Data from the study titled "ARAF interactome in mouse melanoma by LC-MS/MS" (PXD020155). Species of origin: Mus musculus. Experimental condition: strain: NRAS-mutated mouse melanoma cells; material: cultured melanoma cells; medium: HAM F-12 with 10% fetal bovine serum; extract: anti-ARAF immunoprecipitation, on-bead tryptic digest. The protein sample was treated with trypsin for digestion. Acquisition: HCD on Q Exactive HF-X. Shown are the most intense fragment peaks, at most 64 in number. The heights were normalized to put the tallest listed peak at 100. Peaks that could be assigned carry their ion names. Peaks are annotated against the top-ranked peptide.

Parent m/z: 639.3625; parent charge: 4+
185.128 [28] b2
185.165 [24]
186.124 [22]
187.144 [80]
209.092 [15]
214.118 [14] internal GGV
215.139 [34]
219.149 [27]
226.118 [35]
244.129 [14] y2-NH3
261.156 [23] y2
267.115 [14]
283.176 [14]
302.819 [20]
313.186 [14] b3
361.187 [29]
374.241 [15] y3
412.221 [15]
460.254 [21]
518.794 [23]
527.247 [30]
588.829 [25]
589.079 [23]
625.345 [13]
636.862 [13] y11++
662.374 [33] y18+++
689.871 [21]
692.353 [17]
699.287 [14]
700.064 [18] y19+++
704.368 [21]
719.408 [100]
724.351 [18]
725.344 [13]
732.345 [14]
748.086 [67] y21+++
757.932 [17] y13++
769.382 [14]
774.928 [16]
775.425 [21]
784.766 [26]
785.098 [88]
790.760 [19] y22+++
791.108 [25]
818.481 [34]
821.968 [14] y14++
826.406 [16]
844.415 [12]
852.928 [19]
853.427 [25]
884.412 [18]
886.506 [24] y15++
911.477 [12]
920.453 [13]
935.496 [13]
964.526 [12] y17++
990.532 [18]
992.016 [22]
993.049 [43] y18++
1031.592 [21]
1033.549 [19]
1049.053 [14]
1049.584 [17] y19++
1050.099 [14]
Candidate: ALQGSLGGVEKELTLRSQALELNK - strong, 90%
Calculated monoisotopic mass: 2553.4126 Da; Precursor mass error: +3.2 ppm; Bonds covered: 11 of 23; Taxon: Mus musculus; Precursor neutral mass: 2553.421 Da; Order not shown by the fragments: A1-L2, G4-S5, G8-V9, E12-L13, T14-E21, N23-K24